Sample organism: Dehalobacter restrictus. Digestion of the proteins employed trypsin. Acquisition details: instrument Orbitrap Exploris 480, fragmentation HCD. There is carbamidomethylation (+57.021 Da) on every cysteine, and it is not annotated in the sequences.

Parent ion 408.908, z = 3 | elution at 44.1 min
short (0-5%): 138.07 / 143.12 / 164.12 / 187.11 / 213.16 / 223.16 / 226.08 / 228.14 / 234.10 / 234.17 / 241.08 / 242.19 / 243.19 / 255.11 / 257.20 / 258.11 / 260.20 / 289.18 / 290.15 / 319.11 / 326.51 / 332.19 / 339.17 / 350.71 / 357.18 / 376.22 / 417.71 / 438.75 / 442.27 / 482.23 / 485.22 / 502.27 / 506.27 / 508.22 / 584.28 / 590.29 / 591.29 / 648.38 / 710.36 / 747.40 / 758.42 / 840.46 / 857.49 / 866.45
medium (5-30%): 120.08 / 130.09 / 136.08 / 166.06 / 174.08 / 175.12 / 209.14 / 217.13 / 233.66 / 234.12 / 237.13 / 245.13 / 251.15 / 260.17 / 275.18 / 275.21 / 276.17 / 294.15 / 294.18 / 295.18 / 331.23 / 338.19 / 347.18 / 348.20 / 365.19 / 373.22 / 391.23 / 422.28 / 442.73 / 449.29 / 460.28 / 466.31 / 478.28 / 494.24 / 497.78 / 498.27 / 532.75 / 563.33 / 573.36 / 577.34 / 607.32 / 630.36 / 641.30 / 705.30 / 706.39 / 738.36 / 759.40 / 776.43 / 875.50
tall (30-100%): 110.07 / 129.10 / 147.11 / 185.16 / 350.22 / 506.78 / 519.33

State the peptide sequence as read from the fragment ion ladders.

Given a precursor m/z of 408.908 and a charge of 3+, the neutral mass equals 1223.702 Da.

With water plus a proton (19.018) as the starting point, the y ladder from the C-terminus reads:
y1 147.11: +128.09 = K
y2 275.21: +128.10 = K
y3 422.28: +147.07 = F
y4 519.33: +97.05 = P
y6 776.43: +257.10 = possibly A + W, or C(+57.02) + P, or E + Q (order not shown)
y7 875.50: +99.07 = V
MH+ minus the last y ion: 349.21 = unidentified residues

b-ion ladder, read starting at the N-terminus, from a single proton (1.007):
b2 213.16: +212.15 = possibly L/I + V (order not shown)
b3 350.22: +137.06 = H
b4 449.29: +99.07 = V
b5 577.34: +128.05 = Q
b6 706.39: +129.05 = E

These singly charged ions give only part of the sequence: {212.15}HVQEPFKK.

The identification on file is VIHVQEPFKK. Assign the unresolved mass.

- VI: calculated 212.152, observed 212.15
The peptide's calculated mass is 1223.703 Da.

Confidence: 99%
Fragment matches: 110.07: imm. H; 120.08: imm. F; 129.10: y1-H2O; 130.09: y1-NH3; 147.11: y1; 185.16: a2; 209.14: internal HV-CO; 213.16: b2; 217.13: internal PF-CO; 223.16: internal IH-CO; 228.14: internal VQ; 237.13: internal HV; 245.13: internal PF; 251.15: internal IH; 257.20: y2-H2O; 258.11: internal QE; 260.17: y4²⁺; 275.21: y2; 276.17: internal FK; 289.18: b5²⁺; 338.19: y8³⁺; 339.17: internal VQE-H2O; 350.22: b3; 357.18: internal VQE; 365.19: internal HVQ; 373.22: internal PFK; 422.28: y3; 449.29: b4; 478.28: internal IHVQ; 494.24: internal HVQE; 497.78: y8-H2O²⁺; 498.27: y8-NH3²⁺; 502.27: internal EPFK; 506.78: y8²⁺; 519.33: y4; 563.33: y9²⁺; 577.34: b5; 630.36: y5-H2O; 706.39: b6; 758.42: y6-H2O; 759.40: y6-NH3; 776.43: y6; 857.49: y7-H2O; 875.50: y7